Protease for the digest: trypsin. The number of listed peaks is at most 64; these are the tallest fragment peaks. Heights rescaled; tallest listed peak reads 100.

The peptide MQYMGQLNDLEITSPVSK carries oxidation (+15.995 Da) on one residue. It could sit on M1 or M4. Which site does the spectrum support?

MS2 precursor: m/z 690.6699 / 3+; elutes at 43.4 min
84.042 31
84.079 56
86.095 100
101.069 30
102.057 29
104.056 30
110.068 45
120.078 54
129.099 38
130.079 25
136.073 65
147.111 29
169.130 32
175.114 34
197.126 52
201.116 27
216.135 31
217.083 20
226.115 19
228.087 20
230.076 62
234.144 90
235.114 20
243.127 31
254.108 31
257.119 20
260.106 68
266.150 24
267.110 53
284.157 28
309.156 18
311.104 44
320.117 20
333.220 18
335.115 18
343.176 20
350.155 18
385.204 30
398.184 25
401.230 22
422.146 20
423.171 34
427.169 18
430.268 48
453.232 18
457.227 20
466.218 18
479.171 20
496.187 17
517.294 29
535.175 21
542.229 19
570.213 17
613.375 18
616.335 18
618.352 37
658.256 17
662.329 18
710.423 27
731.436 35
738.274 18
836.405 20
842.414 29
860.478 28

Putting the modification on M4 matches b2 at 260.106 and b3 at 423.171; putting it on M1 does not. Answer: M4 (MQYM(ox)GQLNDLEITSPVSK).

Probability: 99%
Labelled peaks:
84.042 → immonium E-H2O
84.079 → immonium K-NH3
86.095 → immonium L/I
101.069 → immonium Q
102.057 → immonium E
104.056 → a1
136.073 → immonium Y
147.111 → y1
216.135 → y2-H2O
234.144 → y2
260.106 → b2
266.150 → int. SPV-H2O
284.157 → int. SPV
333.220 → y3
385.204 → int. TSPV
423.171 → b3
430.268 → y4
496.187 → int. QYM(ox)G
517.294 → y5
570.213 → b4
618.352 → y6
731.436 → y7
738.274 → b6-NH3
860.478 → y8